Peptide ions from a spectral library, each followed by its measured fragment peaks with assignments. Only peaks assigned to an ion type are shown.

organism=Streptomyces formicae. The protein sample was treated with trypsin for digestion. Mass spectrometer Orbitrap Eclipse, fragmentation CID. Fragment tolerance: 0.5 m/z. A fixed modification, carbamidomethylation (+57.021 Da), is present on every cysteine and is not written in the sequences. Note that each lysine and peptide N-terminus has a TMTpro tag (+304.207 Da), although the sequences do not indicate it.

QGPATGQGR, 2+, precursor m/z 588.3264
433.28	9	b1
490.33	4	b2
570.33	100	b3-NH3
579.43	41	parent-H2O^2
658.22	2	b4
743.35	10	y8
944.41	2	b7
1001.47	2	b8
Posterior probability: 0.99

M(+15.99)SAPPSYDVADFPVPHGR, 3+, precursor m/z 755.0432
405.21	15	y7^2
466.27	56	y4
610.34	100	b3
611.35	12	b3 13C
634.75	26	b9^2
662.40	74	y6
663.48	16	y6 13C
670.31	15	b10^2
809.46	15	y7
827.41	12	y15^2
924.51	26	y8
925.60	10	y8 13C
995.53	23	y9
996.58	12	y9 13C
1016.52	13	b16^2
1054.57	13	b7
1169.60	17	b8
1454.64	17	b11
Posterior probability: 0.99